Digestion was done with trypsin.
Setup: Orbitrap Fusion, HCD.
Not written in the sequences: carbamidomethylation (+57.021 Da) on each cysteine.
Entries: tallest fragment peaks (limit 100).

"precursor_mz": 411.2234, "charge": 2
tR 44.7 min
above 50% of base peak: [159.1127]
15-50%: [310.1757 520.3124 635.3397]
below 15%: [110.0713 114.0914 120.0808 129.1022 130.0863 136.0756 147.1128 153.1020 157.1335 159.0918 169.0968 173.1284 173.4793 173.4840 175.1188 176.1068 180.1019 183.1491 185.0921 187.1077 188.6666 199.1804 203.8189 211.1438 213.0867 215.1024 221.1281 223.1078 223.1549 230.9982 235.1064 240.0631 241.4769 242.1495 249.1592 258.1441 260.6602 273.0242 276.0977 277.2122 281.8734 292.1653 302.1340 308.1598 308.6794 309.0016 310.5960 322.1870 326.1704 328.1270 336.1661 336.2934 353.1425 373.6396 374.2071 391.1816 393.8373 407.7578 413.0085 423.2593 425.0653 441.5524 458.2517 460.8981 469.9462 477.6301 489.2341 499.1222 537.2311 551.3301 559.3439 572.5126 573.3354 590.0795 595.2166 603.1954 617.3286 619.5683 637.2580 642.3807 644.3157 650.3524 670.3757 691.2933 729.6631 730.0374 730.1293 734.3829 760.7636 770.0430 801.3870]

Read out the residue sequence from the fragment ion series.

A neutral mass of 820.432 Da follows from the precursor at m/z 411.2234 with charge 2+.

Stepping through the y ions from the C-terminus, beginning from water plus a proton (19.018):
y1 147.1128: +128.0950 = K
y2 310.1757: +163.0629 = Y
y3 423.2593: +113.0836 = L/I
y4 520.3124: +97.0531 = P
y5 635.3397: +115.0273 = D
Between the last y ion and the whole peptide (MH+): 186.10 = possibly S + V

b ladder from the N-terminus, baseline proton = 1.007:
b2 187.1077: +186.1004 = possibly S + V
b3 302.1340: +115.0263 = D

Result: <gap 186.1004>DPLYK, incomplete where a mass is shown. L stands for leucine or isoleucine, which have the same mass.

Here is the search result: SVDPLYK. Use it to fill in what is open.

- SV: calculated 186.100, observed 186.1004
Whole peptide: calculated 820.433 Da, measured 820.432.

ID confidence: very strong, 99%
Annotated peaks: 129.1022 y1-H2O | 130.0863 y1-NH3 | 136.0756 imm. Y | 147.1128 y1 | 159.1127 a2 | 169.0968 b2-H2O | 183.1491 PL-CO internal | 185.0921 DP-CO internal | 187.1077 b2 | 211.1438 PL internal | 213.0867 DP internal | 215.1024 VD internal | 260.6602 y4(2+) | 292.1653 y2-H2O | 302.1340 b3 | 310.1757 y2 | 326.1704 DPL internal | 374.2071 PLY internal | 423.2593 y3 | 489.2341 DPLY internal | 520.3124 y4 | 617.3286 y5-H2O | 635.3397 y5